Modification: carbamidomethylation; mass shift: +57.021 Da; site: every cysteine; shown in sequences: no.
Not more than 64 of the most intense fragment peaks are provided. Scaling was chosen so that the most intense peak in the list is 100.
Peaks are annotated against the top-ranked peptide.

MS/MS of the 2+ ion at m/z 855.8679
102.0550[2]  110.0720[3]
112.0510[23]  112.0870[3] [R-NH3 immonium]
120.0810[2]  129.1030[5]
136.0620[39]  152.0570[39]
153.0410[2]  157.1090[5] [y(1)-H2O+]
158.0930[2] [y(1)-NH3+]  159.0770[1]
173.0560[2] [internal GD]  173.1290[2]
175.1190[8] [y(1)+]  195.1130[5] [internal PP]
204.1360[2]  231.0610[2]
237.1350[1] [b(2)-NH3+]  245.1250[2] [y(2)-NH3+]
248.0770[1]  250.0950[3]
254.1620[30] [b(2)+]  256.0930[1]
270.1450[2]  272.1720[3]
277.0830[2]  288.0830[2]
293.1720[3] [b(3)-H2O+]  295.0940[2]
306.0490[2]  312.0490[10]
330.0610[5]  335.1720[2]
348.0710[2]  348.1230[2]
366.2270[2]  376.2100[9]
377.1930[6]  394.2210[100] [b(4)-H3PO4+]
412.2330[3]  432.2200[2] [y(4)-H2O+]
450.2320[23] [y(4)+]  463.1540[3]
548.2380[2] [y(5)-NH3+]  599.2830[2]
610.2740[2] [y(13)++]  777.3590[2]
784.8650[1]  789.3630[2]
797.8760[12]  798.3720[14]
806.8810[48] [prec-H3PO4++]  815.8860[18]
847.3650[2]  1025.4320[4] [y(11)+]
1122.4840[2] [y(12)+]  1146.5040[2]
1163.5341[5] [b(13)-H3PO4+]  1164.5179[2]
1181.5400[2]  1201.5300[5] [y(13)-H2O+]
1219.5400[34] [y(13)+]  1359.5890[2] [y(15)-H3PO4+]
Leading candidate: RPGT(ph)PPGAGMSGDTSSR
Est. probability: 0.90
Could also be: n/a
Modified residues: phosphorylation on T4
Precursor mass error: +1.2 ppm
Explained intensity: 54%
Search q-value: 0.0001
From protein: Tuberous sclerosis 1 (NCU08331, V5IMF2)
Position in protein: 941-957
Organism: Neurospora crassa
Observed mass: 1709.721 Da
Order not fixed by the main ion series: R1-P2, G3-T4, G7-D13, T14-S16

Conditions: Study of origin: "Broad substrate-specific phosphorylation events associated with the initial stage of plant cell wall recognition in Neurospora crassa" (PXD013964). The sample was sourced from Neurospora crassa. Recorded for this sample: strain: FGSC 2489; genotype: wild type; medium: Vogel's salts, pre-grown on 2% sucrose; treatment: D-xylose; dose: 2 mM; time: 2 minute; extract: IMAC phosphopeptide enrichment. Proteins were proteolysed with trypsin. Acquisition was done on Q Exactive.